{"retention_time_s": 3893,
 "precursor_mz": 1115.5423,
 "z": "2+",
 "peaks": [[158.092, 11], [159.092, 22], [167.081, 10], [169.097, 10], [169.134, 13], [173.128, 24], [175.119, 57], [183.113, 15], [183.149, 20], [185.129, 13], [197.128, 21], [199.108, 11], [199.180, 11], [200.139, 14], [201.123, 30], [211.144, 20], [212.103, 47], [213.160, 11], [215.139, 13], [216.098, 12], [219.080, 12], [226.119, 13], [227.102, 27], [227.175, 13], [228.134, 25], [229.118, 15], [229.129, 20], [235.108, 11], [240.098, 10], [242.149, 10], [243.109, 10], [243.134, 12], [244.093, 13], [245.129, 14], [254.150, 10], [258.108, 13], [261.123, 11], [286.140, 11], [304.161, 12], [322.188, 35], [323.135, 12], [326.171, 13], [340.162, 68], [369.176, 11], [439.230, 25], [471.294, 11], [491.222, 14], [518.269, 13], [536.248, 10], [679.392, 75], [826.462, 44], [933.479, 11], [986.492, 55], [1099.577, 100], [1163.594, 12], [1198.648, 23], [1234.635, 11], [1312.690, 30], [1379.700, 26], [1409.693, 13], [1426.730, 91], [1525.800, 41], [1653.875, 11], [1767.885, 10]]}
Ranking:
1. SDYPNQVNNVLC(cam)FPFIFR (confidence 0.99)
Modifications: carbamidomethylation on C12; Error: +1.0 ppm; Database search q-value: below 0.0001; Precursor neutral mass: 2229.070 Da; Order not fixed by the main ion series: S1-Q6, P14-I16
Fragment ions:
158.092: y1-NH3
175.119: y1
200.139: int. QV-CO
212.103: int. PN
213.160: int. VL
228.134: int. QV
243.109: int. NQ
245.129: int. FP
261.123: int. YP
322.188: y2
340.162: int. PNQ
439.230: int. PNQV
679.392: y5
826.462: y6
986.492: y7
1099.577: y8
1198.648: y9
1312.690: y10
1409.693: y11-NH3
1426.730: y11
1525.800: y12

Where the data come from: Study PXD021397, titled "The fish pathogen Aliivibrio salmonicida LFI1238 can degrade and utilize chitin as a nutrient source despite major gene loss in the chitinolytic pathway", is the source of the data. Organism of origin: Aliivibrio salmonicida LFI1238. Experimental condition: strain: LFI1238; medium: minimal medium with 1% beta-chitin as sole carbon source; time: mid-exponential phase. The proteins underwent trypsin digestion. Fragmentation was carried out by HCD, with Q Exactive as the instrument.